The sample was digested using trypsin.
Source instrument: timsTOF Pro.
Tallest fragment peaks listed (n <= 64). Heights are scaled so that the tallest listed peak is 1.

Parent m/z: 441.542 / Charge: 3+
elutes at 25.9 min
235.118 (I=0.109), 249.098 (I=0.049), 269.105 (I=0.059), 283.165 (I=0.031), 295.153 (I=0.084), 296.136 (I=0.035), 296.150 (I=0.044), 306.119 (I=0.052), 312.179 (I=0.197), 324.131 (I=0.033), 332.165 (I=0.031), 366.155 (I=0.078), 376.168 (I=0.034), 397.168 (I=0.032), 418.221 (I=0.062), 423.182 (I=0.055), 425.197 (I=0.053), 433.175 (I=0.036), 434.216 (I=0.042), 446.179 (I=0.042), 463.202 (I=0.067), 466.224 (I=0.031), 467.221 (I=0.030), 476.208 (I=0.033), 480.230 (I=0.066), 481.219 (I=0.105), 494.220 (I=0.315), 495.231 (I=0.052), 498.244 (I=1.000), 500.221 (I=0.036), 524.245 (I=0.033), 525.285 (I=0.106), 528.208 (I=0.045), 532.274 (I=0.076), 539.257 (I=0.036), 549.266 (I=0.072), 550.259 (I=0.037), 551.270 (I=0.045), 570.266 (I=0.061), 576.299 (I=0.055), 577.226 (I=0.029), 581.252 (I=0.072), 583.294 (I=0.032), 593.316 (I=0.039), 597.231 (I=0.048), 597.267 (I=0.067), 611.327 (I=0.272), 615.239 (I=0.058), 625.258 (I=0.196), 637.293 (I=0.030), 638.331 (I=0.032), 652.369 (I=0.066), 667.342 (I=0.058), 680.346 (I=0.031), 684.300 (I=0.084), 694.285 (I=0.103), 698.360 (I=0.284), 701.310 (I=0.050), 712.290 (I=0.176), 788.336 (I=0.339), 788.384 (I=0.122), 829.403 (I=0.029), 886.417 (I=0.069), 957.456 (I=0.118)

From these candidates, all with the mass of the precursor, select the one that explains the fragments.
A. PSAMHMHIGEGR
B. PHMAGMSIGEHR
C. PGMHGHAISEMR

B
Matched b and y ions by option: 0 for A, 12 for B and 1 for C.

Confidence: 99%
Marked peaks: 312.179 [y2 +HR], 498.244 [y4 +GE], 611.327 [y5 +I], 698.360 [y6 +S], 829.403 [y7 +M], 886.417 [y8 +G], 957.456 [y9 +A], 235.118 [b2 +PH], 366.155 [b3 +M], 494.220 [b5 +AG], 625.258 [b6 +M], 712.290 [b7 +S], 295.153 [y2-NH3], 480.230 [y4-H2O], 481.219 [y4-NH3], 593.316 [y5-H2O], 680.346 [y6-H2O], 476.208 [b5-H2O], 694.285 [b7-H2O], 466.224 [a5], 597.267 [a6], 684.300 [a7], 269.105 [int. HM], 306.119 [int. GEH-H2O], 324.131 [int. GEH], 332.165 [int. MSI], 397.168 [int. HMAG]